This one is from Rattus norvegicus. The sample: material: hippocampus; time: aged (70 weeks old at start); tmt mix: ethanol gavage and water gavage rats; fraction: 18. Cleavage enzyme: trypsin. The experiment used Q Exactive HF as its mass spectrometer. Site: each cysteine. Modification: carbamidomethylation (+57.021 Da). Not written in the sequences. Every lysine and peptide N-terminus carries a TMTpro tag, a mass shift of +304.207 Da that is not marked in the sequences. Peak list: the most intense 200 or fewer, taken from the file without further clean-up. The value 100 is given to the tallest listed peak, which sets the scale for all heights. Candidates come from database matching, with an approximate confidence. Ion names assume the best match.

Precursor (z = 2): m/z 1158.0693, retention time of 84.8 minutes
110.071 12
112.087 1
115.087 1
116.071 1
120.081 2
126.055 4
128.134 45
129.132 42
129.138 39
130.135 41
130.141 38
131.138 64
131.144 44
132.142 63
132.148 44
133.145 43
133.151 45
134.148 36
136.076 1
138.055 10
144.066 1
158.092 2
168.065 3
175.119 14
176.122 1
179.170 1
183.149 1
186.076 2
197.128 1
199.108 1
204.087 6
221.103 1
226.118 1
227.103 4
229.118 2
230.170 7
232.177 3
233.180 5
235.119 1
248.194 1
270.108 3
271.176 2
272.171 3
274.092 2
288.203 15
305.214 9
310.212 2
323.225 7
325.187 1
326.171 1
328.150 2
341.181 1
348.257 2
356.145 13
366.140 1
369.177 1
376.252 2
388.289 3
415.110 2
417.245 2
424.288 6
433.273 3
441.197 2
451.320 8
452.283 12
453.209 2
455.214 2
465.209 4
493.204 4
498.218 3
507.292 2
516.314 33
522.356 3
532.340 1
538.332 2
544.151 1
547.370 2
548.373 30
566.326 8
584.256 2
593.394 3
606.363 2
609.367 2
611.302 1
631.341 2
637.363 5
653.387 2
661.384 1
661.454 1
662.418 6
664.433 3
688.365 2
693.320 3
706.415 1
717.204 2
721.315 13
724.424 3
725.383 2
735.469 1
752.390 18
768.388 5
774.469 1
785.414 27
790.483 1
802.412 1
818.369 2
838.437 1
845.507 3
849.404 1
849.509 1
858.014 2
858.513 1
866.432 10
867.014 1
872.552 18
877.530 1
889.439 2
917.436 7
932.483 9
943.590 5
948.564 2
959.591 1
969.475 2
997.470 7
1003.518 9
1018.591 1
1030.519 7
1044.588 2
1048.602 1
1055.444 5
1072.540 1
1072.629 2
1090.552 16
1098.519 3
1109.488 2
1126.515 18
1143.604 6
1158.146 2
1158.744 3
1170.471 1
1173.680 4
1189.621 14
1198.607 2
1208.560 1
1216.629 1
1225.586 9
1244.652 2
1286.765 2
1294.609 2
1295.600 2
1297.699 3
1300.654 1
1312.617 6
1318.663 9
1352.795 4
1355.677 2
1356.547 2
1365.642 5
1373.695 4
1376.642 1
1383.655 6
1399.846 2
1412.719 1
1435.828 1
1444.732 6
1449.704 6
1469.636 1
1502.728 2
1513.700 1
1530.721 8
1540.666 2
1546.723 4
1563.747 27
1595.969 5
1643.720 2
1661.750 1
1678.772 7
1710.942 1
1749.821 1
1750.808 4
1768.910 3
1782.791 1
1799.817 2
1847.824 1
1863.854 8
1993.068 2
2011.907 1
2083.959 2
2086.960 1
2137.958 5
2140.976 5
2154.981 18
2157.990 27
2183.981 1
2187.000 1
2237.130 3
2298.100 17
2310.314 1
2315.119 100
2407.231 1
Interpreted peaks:
m/z 2315.119: p
m/z 131.138: reporter ion
m/z 132.142: reporter ion
m/z 133.151: reporter ion
m/z 128.134: reporter ion
m/z 132.148: reporter ion
m/z 131.144: reporter ion
m/z 133.145: reporter ion
m/z 129.132: reporter ion
m/z 130.135: reporter ion
m/z 129.138: reporter ion
m/z 130.141: reporter ion
m/z 134.148: reporter ion
m/z 516.314: y4
m/z 785.414: y7
m/z 1563.747: y14
m/z 752.390: b4
m/z 1126.515: b7
m/z 1090.552: y10
m/z 288.203: y2
m/z 175.119: y1
m/z 1189.621: y11
m/z 452.283: b1
m/z 866.432: b5
m/z 1225.586: b8
m/z 1318.663: y12
m/z 1003.518: y9
m/z 305.214: tag ion
m/z 932.483: y8
m/z 1530.721: b11
m/z 566.326: b2
m/z 1863.854: y17
m/z 997.470: b6
m/z 1678.772: y15
m/z 424.288: a1
m/z 1383.655: b10
m/z 1312.617: b9
m/z 1449.704: y13
m/z 637.363: b3
m/z 768.388: y7-NH3
m/z 1365.642: b10-H2O
m/z 1546.723: y14-NH3
m/z 498.218: internal-PGDVE
m/z 270.108: internal-PGD
m/z 1098.519: a7
m/z 609.367: a3
m/z 1502.728: a11
m/z 1294.609: b9-H2O
m/z 417.245: y3
m/z 1799.817: b14
m/z 969.475: a6
m/z 120.081: F immonium
m/z 271.176: y2-NH3
m/z 631.341: y5
m/z 1109.488: b7-NH3
m/z 538.332: a2
m/z 158.092: y1-NH3
m/z 229.118: internal-EV
m/z 688.365: y6
m/z 1749.821: y16
m/z 369.177: internal-PGDV
m/z 1208.560: b8-NH3
m/z 611.302: internal-PGDVEI
m/z 1300.654: y12-H2O
m/z 176.122: y1 M+1
m/z 1661.750: y15-NH3
m/z 1782.791: b14-NH3
m/z 838.437: a5
m/z 1513.700: b11-NH3
m/z 1072.540: y10-H2O
m/z 849.404: b5-NH3
m/z 112.087: R-NH3 immonium
Proposed sequence: FNADNMEVSAFPGDVEIR - 99%
Theoretical neutral mass: 2314.1224 Da
Share of listed intensity explained: 70%
Protein match: Xylulose kinase (Xylb, Q3MIF4)
Species: Rattus norvegicus
Observed mass: 2314.124 Da
Residues the ladder does not order: none